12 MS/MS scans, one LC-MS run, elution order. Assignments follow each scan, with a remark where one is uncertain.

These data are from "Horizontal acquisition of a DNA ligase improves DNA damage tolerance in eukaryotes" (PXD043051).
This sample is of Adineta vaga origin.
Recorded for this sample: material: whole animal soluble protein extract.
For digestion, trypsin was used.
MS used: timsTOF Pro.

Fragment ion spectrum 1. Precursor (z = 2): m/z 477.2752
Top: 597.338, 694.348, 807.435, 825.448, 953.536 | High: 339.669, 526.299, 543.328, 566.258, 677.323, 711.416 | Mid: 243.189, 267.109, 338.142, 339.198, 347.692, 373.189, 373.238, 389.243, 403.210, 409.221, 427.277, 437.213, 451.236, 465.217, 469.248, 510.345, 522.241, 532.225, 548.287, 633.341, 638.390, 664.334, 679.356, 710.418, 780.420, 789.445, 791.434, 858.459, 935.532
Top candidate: KDLAHELK
Confidence in the match: firm, 99%
Elemental formula: C42H72N12O13
Precursor neutral mass: 952.536 Da
Order taken from the database: none
Labelled peaks: int. HE at 267.109 | b3-H2O at 339.198 | y3 at 389.243 | int. DLAH at 437.213 | y4 at 526.299 | b5-NH3 at 548.287 | y5 at 597.338 | b6-NH3 at 677.323 | b6 at 694.348 | y6 at 710.418 | b7 at 807.435 | y7 at 825.448 | p at 953.536

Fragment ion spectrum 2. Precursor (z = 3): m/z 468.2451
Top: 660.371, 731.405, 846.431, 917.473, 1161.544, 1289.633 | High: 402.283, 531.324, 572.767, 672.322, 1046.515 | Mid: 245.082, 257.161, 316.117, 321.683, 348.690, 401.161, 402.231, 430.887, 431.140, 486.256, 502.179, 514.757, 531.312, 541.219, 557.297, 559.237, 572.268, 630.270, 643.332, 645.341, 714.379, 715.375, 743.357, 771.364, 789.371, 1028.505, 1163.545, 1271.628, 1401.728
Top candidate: IKDEADAEEVRK
Confidence in the match: firm, 99%
Elemental formula: C58H99N17O23
Precursor neutral mass: 1401.713 Da
Order taken from the database: V10-K12
Labelled peaks: y4-H2O^2+ at 257.161 | int. DEA at 316.117 | y5-H2O^2+ at 321.683 | y3 at 402.283 | int. DEAD at 431.140 | b4 at 486.256 | y9-H2O^2+ at 514.757 | y4 at 531.324 | b5 at 557.297 | y10-H2O^2+ at 572.268 | y10-NH3^2+ at 572.767 | y5-NH3 at 643.332 | y5 at 660.371 | b6 at 672.322 | y6-NH3 at 714.379 | y6 at 731.405 | b7 at 743.357 | y7 at 846.431 | y8 at 917.473 | y9-H2O at 1028.505 | y9 at 1046.515 | y10 at 1161.544 | y11-H2O at 1271.628 | y11 at 1289.633

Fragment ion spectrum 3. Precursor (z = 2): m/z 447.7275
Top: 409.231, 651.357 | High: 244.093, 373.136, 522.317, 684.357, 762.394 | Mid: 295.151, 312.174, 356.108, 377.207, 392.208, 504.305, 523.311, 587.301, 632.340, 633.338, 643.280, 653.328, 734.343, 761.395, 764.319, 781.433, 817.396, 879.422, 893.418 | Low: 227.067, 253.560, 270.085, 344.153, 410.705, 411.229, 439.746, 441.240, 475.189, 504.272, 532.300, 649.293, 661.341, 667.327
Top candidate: DQEIPHR
Confidence in the match: fair, 80%
Precursor neutral mass: 893.440 Da
Labelled peaks: b2-NH3 at 227.067 | b2 at 244.093 | y2-NH3 at 295.151 | y2 at 312.174 | b3-NH3 at 356.108 | b3 at 373.136 | y3-NH3 at 392.208 | y3 at 409.231 | y4-H2O at 504.305 | y4 at 522.317 | y5 at 651.357 | y6-NH3 at 762.394

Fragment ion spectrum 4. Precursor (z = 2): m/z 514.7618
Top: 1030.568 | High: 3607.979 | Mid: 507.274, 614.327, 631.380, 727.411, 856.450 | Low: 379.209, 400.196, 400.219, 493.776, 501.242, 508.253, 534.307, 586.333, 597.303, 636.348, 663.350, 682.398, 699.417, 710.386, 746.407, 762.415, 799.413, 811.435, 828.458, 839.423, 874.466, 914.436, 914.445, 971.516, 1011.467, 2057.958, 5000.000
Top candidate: EHVTSKGDR
Confidence in the match: tentative, 55%
Precursor neutral mass: 1027.509 Da
Labelled peaks: y6 at 663.350 | y7 at 762.415

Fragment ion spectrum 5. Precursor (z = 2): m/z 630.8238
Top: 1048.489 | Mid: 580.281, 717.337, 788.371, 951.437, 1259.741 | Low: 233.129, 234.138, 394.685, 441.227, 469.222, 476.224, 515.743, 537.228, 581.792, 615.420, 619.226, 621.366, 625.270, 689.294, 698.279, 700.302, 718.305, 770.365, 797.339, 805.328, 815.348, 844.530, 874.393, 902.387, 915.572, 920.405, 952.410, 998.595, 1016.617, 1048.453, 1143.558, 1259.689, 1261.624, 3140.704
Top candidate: VLPYAHC(cam)SVSK
Confidence in the match: good, 95%
Elemental formula: C56H89N15O16S
Precursor neutral mass: 1259.633 Da
Order taken from the database: V1-L2, C7-K11
Labelled peaks: y7^2+ at 394.685 | int. PYAH at 469.222 | y8^2+ at 476.224 | y9-H2O^2+ at 515.743 | y5 at 580.281 | y6-NH3 at 700.302 | y6 at 717.337 | y7-H2O at 770.365 | y7 at 788.371 | y8 at 951.437 | y9 at 1048.489 | y10-H2O at 1143.558

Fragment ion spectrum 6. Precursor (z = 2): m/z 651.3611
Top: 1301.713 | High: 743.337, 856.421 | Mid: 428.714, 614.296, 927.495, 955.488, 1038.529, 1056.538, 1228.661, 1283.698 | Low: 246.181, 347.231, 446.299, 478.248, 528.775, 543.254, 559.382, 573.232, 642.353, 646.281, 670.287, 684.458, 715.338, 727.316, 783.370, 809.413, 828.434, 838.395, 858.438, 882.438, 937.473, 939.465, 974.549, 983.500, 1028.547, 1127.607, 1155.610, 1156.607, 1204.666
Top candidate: SC(cam)PVVAELVSIK
Confidence in the match: fair, 75%
Precursor neutral mass: 1300.708 Da
Labelled peaks: y3 at 347.231 | y4 at 446.299 | b5 at 543.254 | y5 at 559.382 | b6 at 614.296 | p-H2O^2+ at 642.353 | b7 at 743.337 | b8 at 856.421 | a9 at 927.495 | b9-H2O at 937.473 | b9 at 955.488 | a11 at 1127.607 | b11 at 1155.610 | p at 1301.713

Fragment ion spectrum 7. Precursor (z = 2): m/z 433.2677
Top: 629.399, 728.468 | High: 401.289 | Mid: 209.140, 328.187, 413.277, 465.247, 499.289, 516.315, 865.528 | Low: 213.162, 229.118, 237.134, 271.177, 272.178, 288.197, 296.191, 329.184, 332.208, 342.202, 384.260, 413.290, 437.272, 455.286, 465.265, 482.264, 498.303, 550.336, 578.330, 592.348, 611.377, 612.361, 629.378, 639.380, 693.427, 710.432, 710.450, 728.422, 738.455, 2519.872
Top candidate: HVIDLIR
Confidence in the match: fair, 75%
Precursor neutral mass: 864.521 Da
Labelled peaks: a2 at 209.140 | int. VI at 213.162 | int. ID at 229.118 | b2 at 237.134 | y2-NH3 at 271.177 | int. VID at 328.187 | b3-H2O at 332.208 | int. IDL at 342.202 | y3-NH3 at 384.260 | y3 at 401.289 | int. IDLI at 455.286 | b4 at 465.247 | y4-H2O at 498.303 | y4-NH3 at 499.289 | y4 at 516.315 | a5 at 550.336 | b5 at 578.330 | y5 at 629.399 | y6 at 728.468 | p at 865.528

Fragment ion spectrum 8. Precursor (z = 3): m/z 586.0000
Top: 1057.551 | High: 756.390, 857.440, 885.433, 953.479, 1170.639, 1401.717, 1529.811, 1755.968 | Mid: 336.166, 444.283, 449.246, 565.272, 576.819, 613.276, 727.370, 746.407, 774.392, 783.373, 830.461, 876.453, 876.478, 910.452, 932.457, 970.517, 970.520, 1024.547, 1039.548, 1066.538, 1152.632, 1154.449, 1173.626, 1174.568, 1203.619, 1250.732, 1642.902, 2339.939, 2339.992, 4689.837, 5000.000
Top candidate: LLKPTHIGINYMVEK
Confidence in the match: good, 90%
Elemental formula: C81H134N20O21S
Precursor neutral mass: 1754.978 Da
Order taken from the database: P4-T5, H6-I7, G8-I9, N10-Y11, M12-K15
Labelled peaks: y6 at 783.373 | y8 at 953.479 | y10 at 1203.619 | b11 at 1250.732 | y12 at 1401.717 | y13 at 1529.811 | y14 at 1642.902

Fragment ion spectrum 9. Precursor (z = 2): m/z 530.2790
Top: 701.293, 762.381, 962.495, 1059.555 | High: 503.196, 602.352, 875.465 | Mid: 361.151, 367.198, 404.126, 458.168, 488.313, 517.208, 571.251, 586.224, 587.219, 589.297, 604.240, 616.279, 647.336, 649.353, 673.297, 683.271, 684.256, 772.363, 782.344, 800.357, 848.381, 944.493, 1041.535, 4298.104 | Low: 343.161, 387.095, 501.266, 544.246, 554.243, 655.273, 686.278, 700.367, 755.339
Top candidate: PLSC(cam)NELVK
Confidence in the match: tentative, 55%
Could also be: LPSC(cam)NELVK (speculative, 20%); PSIIHDSYK (speculative, 5%)
Precursor neutral mass: 1058.543 Da
Labelled peaks (first sequence): int. LSC(cam) at 361.151 | int. C(cam)NE at 404.126 | y4 at 488.313 | int. C(cam)NEL at 517.208 | b5-H2O at 554.243 | y5 at 602.352 | a6 at 673.297 | b6 at 701.293 | y6 at 762.381 | y8-H2O at 944.493 | y8 at 962.495 | p at 1059.555

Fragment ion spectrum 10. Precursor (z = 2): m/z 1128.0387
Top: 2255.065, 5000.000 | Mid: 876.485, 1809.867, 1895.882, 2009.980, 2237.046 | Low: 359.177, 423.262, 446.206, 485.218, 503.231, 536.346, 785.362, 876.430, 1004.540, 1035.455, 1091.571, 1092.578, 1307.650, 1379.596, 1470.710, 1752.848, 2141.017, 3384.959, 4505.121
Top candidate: NMLSGPGQYSESQPNEIYLK
Confidence in the match: good, 95%
Elemental formula: C98H151N25O34S
Precursor neutral mass: 2254.063 Da
Order taken from the database: P6-Q8, P14-E16, Y18-K20
Labelled peaks: b3 at 359.177 | y3 at 423.262 | b4 at 446.206 | b5-H2O at 485.218 | b5 at 503.231 | y4 at 536.346 | b8 at 785.362 | y7 at 876.485 | y8 at 1004.540 | b10 at 1035.455 | y9 at 1091.571 | y9 iso1 at 1092.578 | y11 at 1307.650 | b13 at 1379.596 | y12 at 1470.710 | y15 at 1752.848 | y16 at 1809.867 | y18 at 2009.980 | y19 at 2141.017 | p at 2255.065

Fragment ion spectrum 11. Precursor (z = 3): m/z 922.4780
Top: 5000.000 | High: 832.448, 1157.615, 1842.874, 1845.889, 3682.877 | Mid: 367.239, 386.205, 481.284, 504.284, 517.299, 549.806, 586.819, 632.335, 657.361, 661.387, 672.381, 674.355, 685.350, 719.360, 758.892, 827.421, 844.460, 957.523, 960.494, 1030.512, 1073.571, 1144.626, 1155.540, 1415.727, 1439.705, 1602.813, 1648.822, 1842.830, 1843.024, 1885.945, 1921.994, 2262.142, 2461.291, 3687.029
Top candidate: LYINPATAATVGSSSTSALQLSDIEQK
Confidence in the match: fair, 80%
Could also be: LYINPATAASVGTSSTSALQLSDLEQK (speculative, 10%)
The evidence is split between these peptides.
Precursor neutral mass: 2764.412 Da
Labelled peaks (first sequence): y3-H2O at 386.205 | b4 at 504.284 | y4 at 517.299 | y5 at 632.335 | b6 at 672.381 | y6 at 719.360 | b8-NH3 at 827.421 | y7 at 832.448 | b8 at 844.460 | y8 at 960.494 | y9 at 1073.571 | y10 at 1144.626 | b15-H2O at 1415.727 | y19 at 1921.994 | y23 at 2262.142

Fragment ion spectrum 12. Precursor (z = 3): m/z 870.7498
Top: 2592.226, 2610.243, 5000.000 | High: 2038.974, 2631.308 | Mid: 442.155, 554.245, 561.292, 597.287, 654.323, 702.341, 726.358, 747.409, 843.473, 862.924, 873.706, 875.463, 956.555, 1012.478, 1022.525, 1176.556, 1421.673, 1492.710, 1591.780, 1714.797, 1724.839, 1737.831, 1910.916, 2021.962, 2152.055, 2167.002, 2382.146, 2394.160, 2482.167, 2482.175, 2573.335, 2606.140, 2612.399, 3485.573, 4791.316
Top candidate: QSGGEIQWEYIHGLFDQAVYGGR
Confidence in the match: fair, 80%
Precursor neutral mass: 2609.228 Da
Labelled peaks: b5-NH3 at 442.155 | y15^2+ at 862.924 | y9 at 1012.478 | y15 at 1724.839 | y16 at 1910.916 | y17-NH3 at 2021.962 | y17 at 2038.974 | y18 at 2152.055 | y22 at 2482.175 | p at 2610.243